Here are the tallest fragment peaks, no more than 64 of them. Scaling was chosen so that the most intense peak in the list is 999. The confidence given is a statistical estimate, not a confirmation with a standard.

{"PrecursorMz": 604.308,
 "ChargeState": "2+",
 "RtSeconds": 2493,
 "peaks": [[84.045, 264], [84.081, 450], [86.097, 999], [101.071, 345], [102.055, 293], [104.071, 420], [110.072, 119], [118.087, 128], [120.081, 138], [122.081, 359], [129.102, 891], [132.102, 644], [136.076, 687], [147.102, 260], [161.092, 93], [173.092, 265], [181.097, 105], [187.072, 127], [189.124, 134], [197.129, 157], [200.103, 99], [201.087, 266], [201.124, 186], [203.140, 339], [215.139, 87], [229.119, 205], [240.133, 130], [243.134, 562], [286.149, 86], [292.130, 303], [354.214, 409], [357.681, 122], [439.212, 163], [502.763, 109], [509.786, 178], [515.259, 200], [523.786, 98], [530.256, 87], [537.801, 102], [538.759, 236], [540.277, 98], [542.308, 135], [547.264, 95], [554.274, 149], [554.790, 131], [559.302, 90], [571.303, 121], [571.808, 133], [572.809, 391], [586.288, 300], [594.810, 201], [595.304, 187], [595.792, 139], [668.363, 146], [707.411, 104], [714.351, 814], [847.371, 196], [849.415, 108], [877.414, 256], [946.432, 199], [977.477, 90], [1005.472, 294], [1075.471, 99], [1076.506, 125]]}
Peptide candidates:
1. RETQAQYQAL, 99%
Molecular formula: C51H82N16O18
Calculated mass: 1206.5993 Da
Explained intensity: 44%
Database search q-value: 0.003
Protein match: Neurabin-2 (PPP1R9B, Q96SB3)
Protein's organism: Homo sapiens
Neutral mass: 1206.601 Da
Peak labels:
132.102  y1
203.140  y2
286.149  b2
515.259  b4
586.288  b5
714.351  b6
357.681  b6(2+)
877.414  b7
439.212  b7(2+)
1005.472  b8
1076.506  b9
538.759  b9(2+)
530.256  b9-NH3(2+)
849.415  a7
977.477  a8
595.304  precursor-H2O(2+)
595.792  precursor-NH3(2+)
84.045  imm. E-H2O
86.097  imm. L/I
101.071  imm. Q
102.055  imm. E
136.076  imm. Y

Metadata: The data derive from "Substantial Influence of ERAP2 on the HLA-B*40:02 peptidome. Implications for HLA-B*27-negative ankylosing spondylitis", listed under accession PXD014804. Sample source (organism): Homo sapiens. Conditions of this sample: strain: HMy2.C1R transfected with HLA-B*40:02; material: B lymphoblastoid cells; extract: HLA class I-bound peptides (W6/32 immunoaffinity, acid elution). The peptides were measured without protease digestion. Instrument: Q Exactive (fragmentation by HCD).